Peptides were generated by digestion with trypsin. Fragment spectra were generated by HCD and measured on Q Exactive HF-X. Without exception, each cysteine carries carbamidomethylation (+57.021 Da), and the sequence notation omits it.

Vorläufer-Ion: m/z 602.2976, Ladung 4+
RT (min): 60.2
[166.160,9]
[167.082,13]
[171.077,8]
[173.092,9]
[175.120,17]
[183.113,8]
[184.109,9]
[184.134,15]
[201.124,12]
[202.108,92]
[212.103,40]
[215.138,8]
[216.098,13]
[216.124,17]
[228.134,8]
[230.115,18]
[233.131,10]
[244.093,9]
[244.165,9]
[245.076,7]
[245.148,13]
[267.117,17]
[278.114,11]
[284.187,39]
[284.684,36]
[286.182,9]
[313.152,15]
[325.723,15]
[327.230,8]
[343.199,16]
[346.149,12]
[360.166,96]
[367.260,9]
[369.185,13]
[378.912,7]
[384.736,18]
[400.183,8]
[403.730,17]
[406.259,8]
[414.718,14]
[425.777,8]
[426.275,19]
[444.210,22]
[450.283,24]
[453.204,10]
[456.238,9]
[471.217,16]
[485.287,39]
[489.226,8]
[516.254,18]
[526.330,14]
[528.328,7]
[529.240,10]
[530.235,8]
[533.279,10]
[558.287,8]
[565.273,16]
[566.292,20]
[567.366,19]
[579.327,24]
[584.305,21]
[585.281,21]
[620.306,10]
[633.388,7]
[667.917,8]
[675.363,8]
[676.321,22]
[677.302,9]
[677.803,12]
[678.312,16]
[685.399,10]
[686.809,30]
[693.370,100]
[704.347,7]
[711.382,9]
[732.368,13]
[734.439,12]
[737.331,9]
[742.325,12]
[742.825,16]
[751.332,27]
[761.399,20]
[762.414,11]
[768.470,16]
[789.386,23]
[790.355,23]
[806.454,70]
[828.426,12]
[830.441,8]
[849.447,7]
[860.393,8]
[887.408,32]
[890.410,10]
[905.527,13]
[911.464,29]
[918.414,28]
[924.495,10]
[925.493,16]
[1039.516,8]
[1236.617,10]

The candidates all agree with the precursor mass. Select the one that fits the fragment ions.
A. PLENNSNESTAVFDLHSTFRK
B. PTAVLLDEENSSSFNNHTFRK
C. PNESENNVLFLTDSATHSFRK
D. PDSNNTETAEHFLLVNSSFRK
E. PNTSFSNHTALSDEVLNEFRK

E fits best. The b and y ions that match come to 2 for A, 1 for B, 4 for C, 1 for D and 16 for E.

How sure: almost certain
Matched peaks: 184.11 = a2; 212.10 = b2; 313.15 = b3; 400.18 = b4; 403.73 = y6 2+; 450.28 = y3; 529.24 = b10 2+; 566.29 = y9-H2O 2+; 579.33 = y4; 675.36 = y11 2+; 677.80 = b13-H2O 2+; 686.81 = b13 2+; 693.37 = y5; 732.37 = y19 3+; 742.33 = b14-H2O 2+; 742.83 = b14-NH3 2+; 751.33 = b14 2+; 761.40 = y13 2+; 806.45 = y6; 905.53 = y7; 1236.62 = y10